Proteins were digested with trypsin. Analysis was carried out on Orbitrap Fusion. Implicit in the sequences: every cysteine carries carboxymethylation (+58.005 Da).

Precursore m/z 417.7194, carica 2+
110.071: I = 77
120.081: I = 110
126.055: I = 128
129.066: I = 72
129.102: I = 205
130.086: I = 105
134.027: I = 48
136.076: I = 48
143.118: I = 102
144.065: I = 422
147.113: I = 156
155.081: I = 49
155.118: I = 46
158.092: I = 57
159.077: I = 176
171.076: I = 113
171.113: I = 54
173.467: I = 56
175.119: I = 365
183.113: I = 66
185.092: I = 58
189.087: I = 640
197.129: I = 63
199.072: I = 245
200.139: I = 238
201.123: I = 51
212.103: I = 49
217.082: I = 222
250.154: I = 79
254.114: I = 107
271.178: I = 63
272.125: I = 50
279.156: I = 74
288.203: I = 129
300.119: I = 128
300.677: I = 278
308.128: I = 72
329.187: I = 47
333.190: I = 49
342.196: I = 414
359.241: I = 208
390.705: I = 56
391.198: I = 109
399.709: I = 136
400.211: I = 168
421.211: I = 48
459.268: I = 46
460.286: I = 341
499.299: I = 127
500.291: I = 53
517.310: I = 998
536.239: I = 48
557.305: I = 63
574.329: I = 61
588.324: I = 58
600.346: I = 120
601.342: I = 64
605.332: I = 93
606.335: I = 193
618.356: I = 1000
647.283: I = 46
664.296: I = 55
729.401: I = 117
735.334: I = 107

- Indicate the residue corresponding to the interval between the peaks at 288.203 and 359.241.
  The peaks are 71.038 apart, matching alanine (A) with residue mass 71.037.

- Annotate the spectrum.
  - 158.092: y1-NH3
- 159.077: int. TG
- 175.119: y1
- 189.087: a2
- 199.072: b2-H2O
- 217.082: b2
- 250.154: y5-H2O++
- 271.178: y2-NH3
- 288.203: y2
- 300.119: b3-H2O
- 300.677: y6-H2O++
- 359.241: y3
- 460.286: y4
- 499.299: y5-H2O
- 517.310: y5
- 600.346: y6-H2O
- 618.356: y6

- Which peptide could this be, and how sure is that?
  {"DTTGTALR": "99%"}

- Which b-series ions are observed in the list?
  b2.

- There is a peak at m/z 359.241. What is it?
  m/z 359.241 = y3; the last 3 residues (ALR), charge 1+.

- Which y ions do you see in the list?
  y1, y2, y3, y4, y5 and y6.

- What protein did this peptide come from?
  Titin (A0A480SN35), residues 15497 to 15504; number of other genes with the same peptide: 19.